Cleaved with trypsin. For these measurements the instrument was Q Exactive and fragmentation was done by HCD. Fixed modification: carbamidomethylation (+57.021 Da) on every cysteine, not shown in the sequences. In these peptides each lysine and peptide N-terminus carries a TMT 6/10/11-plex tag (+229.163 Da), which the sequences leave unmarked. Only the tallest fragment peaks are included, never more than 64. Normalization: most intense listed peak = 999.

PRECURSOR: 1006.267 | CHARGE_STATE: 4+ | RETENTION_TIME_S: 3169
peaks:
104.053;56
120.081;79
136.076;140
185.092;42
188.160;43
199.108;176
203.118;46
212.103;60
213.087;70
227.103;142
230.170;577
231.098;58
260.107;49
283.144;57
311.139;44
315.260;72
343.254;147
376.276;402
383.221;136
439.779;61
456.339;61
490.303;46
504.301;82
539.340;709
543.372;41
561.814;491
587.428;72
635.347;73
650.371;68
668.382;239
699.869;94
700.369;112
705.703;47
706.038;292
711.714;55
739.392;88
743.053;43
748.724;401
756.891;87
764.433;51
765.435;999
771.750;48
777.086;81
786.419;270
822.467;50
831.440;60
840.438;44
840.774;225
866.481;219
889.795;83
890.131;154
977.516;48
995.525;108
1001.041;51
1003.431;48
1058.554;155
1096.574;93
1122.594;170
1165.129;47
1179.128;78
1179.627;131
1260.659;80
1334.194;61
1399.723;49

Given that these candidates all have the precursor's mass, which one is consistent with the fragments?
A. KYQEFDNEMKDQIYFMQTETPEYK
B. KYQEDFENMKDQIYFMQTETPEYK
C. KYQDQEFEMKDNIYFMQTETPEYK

Pick B, KYQEDFENMKDQIYFMQTETPEYK. Matched fragment ions of the b and y series: 25 for A, 27 for B and 19 for C.

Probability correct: 0.99
What each peak is: 376.276 y1; 539.340 y2; 668.382 y3; 765.435 y4; 383.221 y4^2; 866.481 y5; 995.525 y6; 1096.574 y7; 587.428 b1; 439.779 b3^2; 504.301 b4^2; 561.814 b5^2; 635.347 b6^2; 699.869 b7^2; 756.891 b8^2; 1001.041 b10^2; 1058.554 b11^2; 706.038 b11^3; 1122.594 b12^2; 748.724 b12^3; 1179.128 b13^2; 786.419 b13^3; 1260.659 b14^2; 840.774 b14^3; 1334.194 b15^2; 889.795 b15^3; 1399.723 b16^2; 650.371 y3-18; 977.516 y6-18; 199.108 internal TP; 213.087 internal TE-18; 227.103 internal PE; 231.098 internal TE; 260.107 internal MQ; 283.144 internal YF-28; 311.139 internal YF; 104.053 immonium M; 120.081 immonium F; 136.076 immonium Y; 230.170 cleaved tag; 700.369 b7^2 iso1; 890.131 b15^3 iso1; 1179.627 b13^2 iso1